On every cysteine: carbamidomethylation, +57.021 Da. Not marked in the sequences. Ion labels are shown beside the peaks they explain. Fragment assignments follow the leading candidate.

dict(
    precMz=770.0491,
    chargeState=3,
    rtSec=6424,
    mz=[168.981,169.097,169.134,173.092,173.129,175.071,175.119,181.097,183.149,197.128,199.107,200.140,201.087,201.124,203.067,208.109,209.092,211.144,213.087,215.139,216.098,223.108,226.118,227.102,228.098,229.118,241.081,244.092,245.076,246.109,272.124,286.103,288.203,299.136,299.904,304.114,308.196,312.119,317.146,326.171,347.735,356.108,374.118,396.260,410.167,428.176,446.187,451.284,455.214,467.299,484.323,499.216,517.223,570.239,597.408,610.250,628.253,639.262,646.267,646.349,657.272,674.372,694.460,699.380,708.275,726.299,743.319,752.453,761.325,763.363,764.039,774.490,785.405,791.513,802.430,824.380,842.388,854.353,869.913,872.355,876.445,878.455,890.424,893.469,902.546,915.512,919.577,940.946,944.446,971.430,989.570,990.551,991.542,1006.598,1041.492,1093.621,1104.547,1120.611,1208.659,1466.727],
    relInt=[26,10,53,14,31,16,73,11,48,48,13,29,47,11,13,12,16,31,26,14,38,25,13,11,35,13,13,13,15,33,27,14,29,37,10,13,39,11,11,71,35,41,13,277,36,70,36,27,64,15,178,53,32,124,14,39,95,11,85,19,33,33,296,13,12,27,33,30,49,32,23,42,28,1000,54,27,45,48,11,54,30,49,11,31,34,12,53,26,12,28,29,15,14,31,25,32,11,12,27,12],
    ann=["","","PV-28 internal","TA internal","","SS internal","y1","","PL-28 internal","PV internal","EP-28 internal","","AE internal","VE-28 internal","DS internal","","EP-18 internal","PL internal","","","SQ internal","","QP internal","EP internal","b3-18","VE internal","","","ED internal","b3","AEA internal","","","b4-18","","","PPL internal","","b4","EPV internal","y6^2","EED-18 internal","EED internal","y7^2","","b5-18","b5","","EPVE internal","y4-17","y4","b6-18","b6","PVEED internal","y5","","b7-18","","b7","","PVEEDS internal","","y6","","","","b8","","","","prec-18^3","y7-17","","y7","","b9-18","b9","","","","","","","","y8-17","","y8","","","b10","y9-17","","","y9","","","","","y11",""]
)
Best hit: SGTAEAEPVEEDSSQPPLPLVR
Conf.: 0.99
Close rivals: none
Molecular formula: C98H158N26O38; Calculated monoisotopic mass: 2307.1230 Da; Precursor mass error: +1.1 ppm; Explained intensity: 76%; Cleavages seen: 16 of 21; Precursor neutral mass: 2307.125 Da; Order not shown by the fragments: S1-T3, D12-S13, P19-V21

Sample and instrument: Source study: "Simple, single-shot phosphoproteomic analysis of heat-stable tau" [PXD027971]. Species listed for the study: Macaca mulatta and Rattus norvegicus. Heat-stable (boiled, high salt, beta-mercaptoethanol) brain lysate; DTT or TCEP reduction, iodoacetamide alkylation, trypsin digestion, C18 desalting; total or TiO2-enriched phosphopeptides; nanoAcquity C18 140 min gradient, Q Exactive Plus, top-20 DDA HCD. Conditions of this sample: material: dorsolateral prefrontal cortex; time: 19.5 years of age; age group: aged, low tau phosphorylation; extract: heat-stable fraction, total lysate (unenriched). The sample was digested using trypsin.